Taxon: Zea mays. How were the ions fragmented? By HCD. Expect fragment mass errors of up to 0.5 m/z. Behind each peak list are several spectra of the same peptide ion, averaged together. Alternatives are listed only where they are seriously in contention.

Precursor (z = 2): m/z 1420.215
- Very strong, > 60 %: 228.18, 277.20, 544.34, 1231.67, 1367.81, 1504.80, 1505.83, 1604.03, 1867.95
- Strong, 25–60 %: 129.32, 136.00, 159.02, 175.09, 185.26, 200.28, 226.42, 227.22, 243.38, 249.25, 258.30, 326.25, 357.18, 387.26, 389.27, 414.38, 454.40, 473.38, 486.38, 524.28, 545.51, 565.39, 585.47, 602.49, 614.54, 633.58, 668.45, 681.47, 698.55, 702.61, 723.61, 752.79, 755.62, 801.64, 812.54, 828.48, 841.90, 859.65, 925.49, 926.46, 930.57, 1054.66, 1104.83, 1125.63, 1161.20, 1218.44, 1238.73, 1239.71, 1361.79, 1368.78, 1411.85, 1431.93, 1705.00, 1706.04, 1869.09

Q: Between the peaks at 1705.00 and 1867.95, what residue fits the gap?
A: The difference is 162.95, which corresponds to tyrosine (Y), residue mass 163.06.

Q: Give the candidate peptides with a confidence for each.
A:
* IYELGGPEIYTVHELAELMYETIR (0.99)

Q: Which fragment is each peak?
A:
| m/z | ion |
|---|---|
| 136.00 | immonium Y |
| 175.09 | y1+ |
| 249.25 | a2+ |
| 277.20 | b2+ |
| 389.27 | y3+ |
| 681.47 | y5+ |
| 801.64 | b14++ |
| 812.54 | y6+ |
| 925.49 | y7+ |
| 1054.66 | y8+ |
| 1125.63 | y9+ |
| 1161.20 | y20++ |
| 1238.73 | y10+ |
| 1239.71 | y10+ isotope |
| 1367.81 | y11+ |
| 1368.78 | y11+ isotope |
| 1504.80 | y12+ |
| 1505.83 | y12+ isotope |
| 1604.03 | y13+ |
| 1705.00 | y14+ |
| 1706.04 | y14+ isotope |
| 1867.95 | y15+ |
| 1869.09 | y15+ isotope |

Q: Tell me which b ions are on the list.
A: b2 and b14.

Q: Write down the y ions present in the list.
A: y1, y3, y5, y6, y7, y8, y9, y10, y11, y12, y13, y14, y15 and y20.